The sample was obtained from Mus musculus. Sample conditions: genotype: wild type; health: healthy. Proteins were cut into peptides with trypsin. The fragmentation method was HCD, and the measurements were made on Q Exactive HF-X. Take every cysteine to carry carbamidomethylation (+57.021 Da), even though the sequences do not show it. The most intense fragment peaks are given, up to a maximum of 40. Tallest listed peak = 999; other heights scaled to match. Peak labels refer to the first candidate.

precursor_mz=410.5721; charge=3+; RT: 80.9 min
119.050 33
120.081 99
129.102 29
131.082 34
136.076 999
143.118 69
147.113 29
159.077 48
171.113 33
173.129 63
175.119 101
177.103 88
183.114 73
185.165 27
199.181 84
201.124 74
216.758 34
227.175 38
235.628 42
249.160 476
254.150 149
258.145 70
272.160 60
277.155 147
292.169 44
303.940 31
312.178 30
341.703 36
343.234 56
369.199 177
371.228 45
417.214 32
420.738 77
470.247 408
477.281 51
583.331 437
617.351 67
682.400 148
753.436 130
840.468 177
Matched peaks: int SA-CO at 131.082; Y immonium at 136.076; int AV-CO at 143.118; int SA at 159.077; int AV at 171.113; int LS-CO at 173.129; y1 at 175.119; int LS-H2O at 183.114; int LL-CO at 199.181; int LS at 201.124; int LL at 227.175; y4 2+ at 235.628; a2 at 249.160; int LSA-H2O at 254.150; int SAV at 258.145; int LSA at 272.160; b2 at 277.155; y5 2+ at 292.169; y2 at 312.178; y6 2+ at 341.703; y3 at 369.199; int LSAV at 371.228; y8 2+ at 420.738; y4 at 470.247; y9 2+ at 477.281; y5 at 583.331; y6 at 682.400; y7 at 753.436; y8 at 840.468
Hits:
1. YLLSAVLTGHR (prob. 0.99)
PTMs: none; Elemental formula: C56H92N16O15; Calculated mass: 1228.6928 Da; Explained intensity: 89%; Cleavages seen: 9 of 10; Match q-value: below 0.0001; From protein: EMILIN-1 (Emilin1, Q99K41); Species: Mus musculus; Residues the ladder does not order: Y1-L2